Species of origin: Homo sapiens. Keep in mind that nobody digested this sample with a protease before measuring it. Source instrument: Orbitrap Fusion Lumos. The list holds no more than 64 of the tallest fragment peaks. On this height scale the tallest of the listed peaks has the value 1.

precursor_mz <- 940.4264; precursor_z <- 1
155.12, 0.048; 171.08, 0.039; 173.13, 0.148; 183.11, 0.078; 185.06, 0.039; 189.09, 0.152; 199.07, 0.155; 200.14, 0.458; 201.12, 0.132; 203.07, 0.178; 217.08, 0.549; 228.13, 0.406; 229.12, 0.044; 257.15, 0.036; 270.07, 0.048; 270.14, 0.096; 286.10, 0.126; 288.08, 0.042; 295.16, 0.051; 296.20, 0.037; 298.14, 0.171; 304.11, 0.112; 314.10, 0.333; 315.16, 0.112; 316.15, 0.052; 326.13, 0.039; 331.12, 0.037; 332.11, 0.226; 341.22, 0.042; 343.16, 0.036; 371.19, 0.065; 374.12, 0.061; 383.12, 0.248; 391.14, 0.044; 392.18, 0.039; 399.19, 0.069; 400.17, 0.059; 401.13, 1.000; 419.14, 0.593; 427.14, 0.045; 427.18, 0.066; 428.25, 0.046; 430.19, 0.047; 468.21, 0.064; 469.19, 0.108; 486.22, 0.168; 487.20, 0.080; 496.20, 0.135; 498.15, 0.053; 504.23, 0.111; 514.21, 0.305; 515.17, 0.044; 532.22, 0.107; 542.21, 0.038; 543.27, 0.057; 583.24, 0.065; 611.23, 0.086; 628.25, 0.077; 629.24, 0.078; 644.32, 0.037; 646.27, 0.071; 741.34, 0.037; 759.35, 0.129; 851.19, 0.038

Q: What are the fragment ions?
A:
295.16 y2
217.08 b2
332.11 b3
419.14 b4
532.22 b5
646.27 b6
759.35 b7
401.13 b4-H2O
514.21 b5-H2O
628.25 b6-H2O
629.24 b6-NH3
741.34 b7-H2O
189.09 a2
304.11 a3
391.14 a4
504.23 a5
173.13 internal SI-CO
183.11 internal SI-H2O
185.06 internal DS-H2O
200.14 internal IN-CO
201.12 internal SI
203.07 internal DS
228.13 internal IN
298.14 internal DSI-H2O
315.16 internal SIN
316.15 internal DSI
341.22 internal INL
428.25 internal SINL
430.19 internal DSIN

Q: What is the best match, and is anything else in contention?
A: DTDSINLY
How sure: 0.99

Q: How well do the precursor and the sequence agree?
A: A theoretical m/z of 940.4258 puts the error at +0.6 ppm.